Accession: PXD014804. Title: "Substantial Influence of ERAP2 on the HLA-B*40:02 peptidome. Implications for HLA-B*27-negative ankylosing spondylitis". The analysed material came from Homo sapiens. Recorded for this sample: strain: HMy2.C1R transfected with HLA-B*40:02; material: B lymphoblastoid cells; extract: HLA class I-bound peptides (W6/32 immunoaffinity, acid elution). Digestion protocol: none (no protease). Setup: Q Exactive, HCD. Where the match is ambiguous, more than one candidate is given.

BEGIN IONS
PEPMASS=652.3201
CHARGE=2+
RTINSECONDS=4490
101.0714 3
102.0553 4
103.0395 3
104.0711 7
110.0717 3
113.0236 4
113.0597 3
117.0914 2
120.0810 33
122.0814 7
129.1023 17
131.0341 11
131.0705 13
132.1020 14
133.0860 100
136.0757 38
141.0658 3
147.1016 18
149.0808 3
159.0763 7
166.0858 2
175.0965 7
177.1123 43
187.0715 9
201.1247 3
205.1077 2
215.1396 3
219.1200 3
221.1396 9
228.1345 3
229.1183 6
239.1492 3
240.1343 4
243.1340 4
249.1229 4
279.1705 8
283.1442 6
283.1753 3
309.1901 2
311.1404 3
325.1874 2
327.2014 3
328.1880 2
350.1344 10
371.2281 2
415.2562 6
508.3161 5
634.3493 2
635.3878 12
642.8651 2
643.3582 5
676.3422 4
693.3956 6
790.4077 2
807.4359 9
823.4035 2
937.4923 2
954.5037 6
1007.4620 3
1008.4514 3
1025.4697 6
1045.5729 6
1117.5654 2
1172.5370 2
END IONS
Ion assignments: 132.10: y1 +L; 279.17: y2 +F; 508.32: y4 +KT; 693.40: y6 +GQ; 807.44: y7 +N; 954.50: y8 +F; 1117.57: y9 +Y; 187.07: b2 +GE; 350.13: b3 +Y; 1025.47: b9; 1172.54: b10 +F; 790.41: y7-NH3; 1007.46: b9-H2O; 1008.45: b9-NH3; 159.08: a2; 101.07: imm Q; 102.06: imm E; 120.08: imm F; 136.08: imm Y
Interpretation: GEYFNGQKTFL
Confidence: 99%
Molecular formula: C61H86N14O18
Monoisotopic mass: 1302.6245 Da
Bond coverage: 7 of 10
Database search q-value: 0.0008
Organism: Homo sapiens